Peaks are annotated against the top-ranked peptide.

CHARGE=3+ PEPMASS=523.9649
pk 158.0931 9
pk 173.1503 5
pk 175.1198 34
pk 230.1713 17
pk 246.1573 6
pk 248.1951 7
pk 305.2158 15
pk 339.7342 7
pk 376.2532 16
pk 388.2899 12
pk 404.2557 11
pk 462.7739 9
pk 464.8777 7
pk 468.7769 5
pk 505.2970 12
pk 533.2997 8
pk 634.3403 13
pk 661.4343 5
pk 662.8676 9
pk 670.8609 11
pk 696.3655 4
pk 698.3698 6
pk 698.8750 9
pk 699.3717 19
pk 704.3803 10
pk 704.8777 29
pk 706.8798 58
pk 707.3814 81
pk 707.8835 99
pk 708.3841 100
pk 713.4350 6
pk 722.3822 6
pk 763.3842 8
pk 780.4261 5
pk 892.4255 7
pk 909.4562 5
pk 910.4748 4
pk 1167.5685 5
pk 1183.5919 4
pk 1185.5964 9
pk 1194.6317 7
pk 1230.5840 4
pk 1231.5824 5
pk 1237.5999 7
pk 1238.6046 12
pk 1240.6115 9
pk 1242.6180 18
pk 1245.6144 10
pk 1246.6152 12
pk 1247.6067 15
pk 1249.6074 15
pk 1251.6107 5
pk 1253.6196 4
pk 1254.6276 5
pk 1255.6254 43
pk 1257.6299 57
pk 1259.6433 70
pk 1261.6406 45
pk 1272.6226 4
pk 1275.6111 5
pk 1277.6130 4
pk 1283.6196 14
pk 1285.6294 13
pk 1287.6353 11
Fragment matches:
175.1198	y1+ +R
246.1573	y2+ +A
339.7342	y3++ +K(+304.21)
404.2557	y4++ +E
468.7769	y5++ +E
533.2997	y6++ +E
1194.6317	y7+ +E
376.2532	b1+ +(+304.21)-A
505.2970	b2+ +E
634.3403	b3+ +E
763.3842	b4+ +E
892.4255	b5+ +E
662.8676	b6++ +K(+304.21)
158.0931	y1-NH3+
661.4343	y3-NH3+
305.2158	whole tag
Top hit: (+304.21)-AEEEEK(+304.21)AR [high]
Mods: a TMTpro tag on the N-terminus and a TMTpro tag on K6; Calculated mass: 1568.8655 Da; Error: +4.7 ppm; Intensity explained: 16%; Bonds covered: 7 of 7; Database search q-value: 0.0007; From protein: Caldesmon 1 (Cald1, E9QA15); Measured neutral mass: 1568.873 Da; Order taken from the database: none

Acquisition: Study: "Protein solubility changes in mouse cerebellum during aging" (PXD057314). In terms of species, the sample is from Mus musculus. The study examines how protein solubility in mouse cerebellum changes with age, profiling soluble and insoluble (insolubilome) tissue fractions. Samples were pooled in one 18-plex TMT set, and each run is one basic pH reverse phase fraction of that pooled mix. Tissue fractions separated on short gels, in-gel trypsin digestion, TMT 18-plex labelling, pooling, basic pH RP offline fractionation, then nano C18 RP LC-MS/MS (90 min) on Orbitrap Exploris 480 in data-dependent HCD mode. Recorded for this sample: run type: fraction series; material: cerebellum; fraction: 30. Peptides were generated by digestion with trypsin. Fragmentation was carried out by HCD, with Orbitrap Exploris 480 as the instrument.